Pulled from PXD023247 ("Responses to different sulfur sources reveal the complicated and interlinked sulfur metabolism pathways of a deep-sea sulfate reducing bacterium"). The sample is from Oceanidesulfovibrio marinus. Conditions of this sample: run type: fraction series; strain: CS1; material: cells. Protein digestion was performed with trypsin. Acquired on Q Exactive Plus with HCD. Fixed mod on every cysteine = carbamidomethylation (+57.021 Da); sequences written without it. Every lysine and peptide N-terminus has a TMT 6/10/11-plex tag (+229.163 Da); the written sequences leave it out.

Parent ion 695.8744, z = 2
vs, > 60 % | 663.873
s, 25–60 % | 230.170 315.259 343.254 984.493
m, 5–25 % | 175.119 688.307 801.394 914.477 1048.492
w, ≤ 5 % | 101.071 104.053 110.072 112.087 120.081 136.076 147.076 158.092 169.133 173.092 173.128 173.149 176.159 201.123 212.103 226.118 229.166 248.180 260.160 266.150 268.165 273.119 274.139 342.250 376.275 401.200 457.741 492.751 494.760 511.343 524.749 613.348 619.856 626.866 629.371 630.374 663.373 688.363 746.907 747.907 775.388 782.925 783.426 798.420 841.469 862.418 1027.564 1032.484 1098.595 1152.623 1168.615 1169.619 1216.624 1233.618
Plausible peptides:
#1 IPAM(ox)MQALDR	tentative
#2 IPAMM(ox)QALDR	tentative
Protein: FAD-binding protein (DQK91_10490, A0A6P1ZFW2)
Location: 349-358
Measured neutral mass: 1389.734 Da
Peaks accounted for (best match):
- imm. Q, 101.071
- imm. M, 104.053
- imm. R-17, 112.087
- y1-17, 158.092
- y1, 175.119
- intact tag, 230.170
- y2-17, 273.119
- a1, 315.259
- b1, 343.254
- y9-64^2+, 492.751
- b3, 511.343
- y9^2+, 524.749
- prec-64^2+, 663.873
- y9-64, 984.493
- y9, 1048.492
- b9-64, 1152.623
- b9, 1216.624